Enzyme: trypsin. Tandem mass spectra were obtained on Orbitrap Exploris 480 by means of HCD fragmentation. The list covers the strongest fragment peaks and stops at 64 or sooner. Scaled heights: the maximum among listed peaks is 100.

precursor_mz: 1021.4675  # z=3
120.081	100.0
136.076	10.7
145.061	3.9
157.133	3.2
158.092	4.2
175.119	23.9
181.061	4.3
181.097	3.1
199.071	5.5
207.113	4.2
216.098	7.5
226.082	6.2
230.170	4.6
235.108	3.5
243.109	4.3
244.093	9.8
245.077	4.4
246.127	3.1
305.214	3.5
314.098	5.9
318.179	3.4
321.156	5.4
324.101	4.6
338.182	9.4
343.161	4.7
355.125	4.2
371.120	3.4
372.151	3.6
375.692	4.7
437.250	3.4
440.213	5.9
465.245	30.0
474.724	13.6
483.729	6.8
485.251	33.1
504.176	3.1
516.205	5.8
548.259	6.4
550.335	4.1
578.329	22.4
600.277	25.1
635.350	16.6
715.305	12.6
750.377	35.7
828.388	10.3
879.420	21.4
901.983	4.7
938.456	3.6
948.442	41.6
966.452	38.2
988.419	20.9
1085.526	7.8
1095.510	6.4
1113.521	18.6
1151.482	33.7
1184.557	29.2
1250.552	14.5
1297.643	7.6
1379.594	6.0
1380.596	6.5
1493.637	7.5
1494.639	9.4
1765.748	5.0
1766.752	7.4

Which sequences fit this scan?
1. (tmtpro)-C(cam)IGDESFALGSQNEVYC(cam)LDDFYR, near certain, 99%

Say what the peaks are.
m/z 120.08: imm(F)
m/z 136.08: imm(Y)
m/z 145.06: int(GS)
m/z 158.09: y1-NH3
m/z 175.12: y1
m/z 207.11: int(SF-CO)
m/z 216.10: int(SQ)
m/z 226.08: int(NE-H2O)
m/z 235.11: int(SF)
m/z 243.11: int(QN)
m/z 244.09: int(NE)
m/z 245.08: int(DE)
m/z 305.21: tag ion
m/z 321.16: y2-NH3
m/z 324.10: int(YC(cam))
m/z 338.18: y2
m/z 343.16: int(NEV)
m/z 372.15: int(QNE)
m/z 437.25: a1
m/z 465.25: b1
m/z 485.25: y3
m/z 504.18: int(C(cam)LDD)
m/z 550.34: a2
m/z 578.33: b2
m/z 600.28: y4
m/z 635.35: b3
m/z 715.31: y5
m/z 750.38: b4
m/z 828.39: y6
m/z 879.42: b5
m/z 938.46: a6
m/z 948.44: b6-H2O
m/z 966.45: b6
m/z 988.42: y7
m/z 1085.53: a7
m/z 1095.51: b7-H2O
m/z 1113.52: b7
m/z 1151.48: y8
m/z 1184.56: b8
m/z 1250.55: y9
m/z 1297.64: b9
m/z 1379.59: y10
m/z 1380.60: y10 13C
m/z 1493.64: y11
m/z 1494.64: y11 13C
m/z 1765.75: y14
m/z 1766.75: y14 13C

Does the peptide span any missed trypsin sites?
No site was missed.

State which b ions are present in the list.
b1, b2, b3, b4, b5, b6, b7, b8 and b9.

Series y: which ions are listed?
y1, y2, y3, y4, y5, y6, y7, y8, y9, y10, y11 and y14.

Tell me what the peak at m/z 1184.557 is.
mz=1184.557; ion=b8; description=the first 8 residues (CIGDESFA), charge 1+